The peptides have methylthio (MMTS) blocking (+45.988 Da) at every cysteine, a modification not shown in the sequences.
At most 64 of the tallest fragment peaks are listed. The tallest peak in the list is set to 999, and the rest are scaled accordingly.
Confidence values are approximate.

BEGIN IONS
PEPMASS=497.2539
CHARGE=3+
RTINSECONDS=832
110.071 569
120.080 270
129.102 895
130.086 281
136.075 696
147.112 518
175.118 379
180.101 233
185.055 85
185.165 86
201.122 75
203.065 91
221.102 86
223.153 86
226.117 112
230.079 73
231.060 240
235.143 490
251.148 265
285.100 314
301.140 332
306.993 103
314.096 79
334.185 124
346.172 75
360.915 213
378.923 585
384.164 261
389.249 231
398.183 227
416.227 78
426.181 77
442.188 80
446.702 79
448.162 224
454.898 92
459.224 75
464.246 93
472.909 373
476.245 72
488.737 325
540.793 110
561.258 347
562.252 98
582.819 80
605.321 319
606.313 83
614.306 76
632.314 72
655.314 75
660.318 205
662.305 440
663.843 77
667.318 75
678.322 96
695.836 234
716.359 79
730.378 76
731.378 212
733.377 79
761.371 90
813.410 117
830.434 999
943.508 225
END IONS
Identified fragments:
147.112	y_1
389.249	y_3
605.321	y_5
733.377	y_6
830.434	y_7
943.508	y_8
540.793	y_9²⁺
614.306	y_10²⁺
695.836	y_11²⁺
660.318	b_5
129.102	y_1-H2O
130.086	y_1-NH3
716.359	y_6-NH3
813.410	y_7-NH3
663.843	y_11-CH4SO²⁺
346.172	b_3-CH4SO
235.143	a_2
398.183	internal M(ox)HL
442.188	internal PQTD
448.162	internal YM(ox)H
110.071	immonium H
136.075	immonium Y
Rank 1: VYM(ox)HLPQTDNKK [99%]
Modified residues: oxidation on M3
Chemical formula: C65H104N18O20S
Theoretical neutral mass: 1488.7395 Da
Explained intensity: 49%
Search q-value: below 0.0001
Organism: Homo sapiens

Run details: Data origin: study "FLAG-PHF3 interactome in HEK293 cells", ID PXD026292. The sample originates from Homo sapiens. The sample: strain: HEK293T; material: cells (anti-FLAG immunoprecipitate); time: 48 h after transfection; extract: glycine eluate, trypsin digest. Proteins were digested with trypsin. Spectra were recorded on Q Exactive using HCD fragmentation.